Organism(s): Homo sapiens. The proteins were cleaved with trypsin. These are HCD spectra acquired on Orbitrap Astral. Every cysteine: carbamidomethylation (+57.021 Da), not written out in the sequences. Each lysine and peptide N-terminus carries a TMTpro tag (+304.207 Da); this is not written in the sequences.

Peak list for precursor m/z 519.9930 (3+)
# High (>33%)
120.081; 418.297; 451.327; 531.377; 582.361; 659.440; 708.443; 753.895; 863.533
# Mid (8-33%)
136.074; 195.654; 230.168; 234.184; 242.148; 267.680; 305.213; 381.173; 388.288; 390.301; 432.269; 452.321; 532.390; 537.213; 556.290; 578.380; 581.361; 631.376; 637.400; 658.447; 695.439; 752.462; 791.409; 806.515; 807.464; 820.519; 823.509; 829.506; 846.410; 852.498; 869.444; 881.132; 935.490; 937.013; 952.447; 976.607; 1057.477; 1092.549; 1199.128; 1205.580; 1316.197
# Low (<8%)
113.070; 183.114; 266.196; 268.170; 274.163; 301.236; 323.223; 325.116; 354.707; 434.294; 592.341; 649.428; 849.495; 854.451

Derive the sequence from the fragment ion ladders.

The neutral mass calculated from the precursor m/z 519.9930 and charge 3+ is 1556.957 Da.

y ions, from the C-terminus, starting at water plus a proton (19.018):
y1 451.327: +432.309 = K(+304.21)
y2 582.361: +131.034 = M
y3 695.439: +113.078 = L/I
y4 752.462: +57.023 = G
Final y -> MH+: 805.50 = a gap, not read here

b series, N-terminal residue first, counted from a proton (1.007):
b1 418.297: +417.290 = L/I with the terminal +304.21
b2 531.377: +113.080 = L/I
b3 659.440: +128.063 = Q
b4 806.515: +147.075 = F
b5 863.533: +57.018 = G
b6 976.607: +113.074 = L/I
Spacing between the final b ion and MH+ minus water: 563.35 = a gap, perhaps K(+304.21) + M

The match is LIQFGLMK (calculated mass 1556.961 Da). The masses do not tell L from I, so that choice is not read from the ladders.

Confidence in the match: very strong
Identified fragments: 451.327 y1; 582.361 y2; 695.439 y3; 752.462 y4; 418.297 b1; 531.377 b2; 659.440 b3; 806.515 b4; 863.533 b5; 976.607 b6; 434.294 y1-17; 390.301 a1; 242.148 int IQ; 120.081 Imm-F; 305.213 intact tag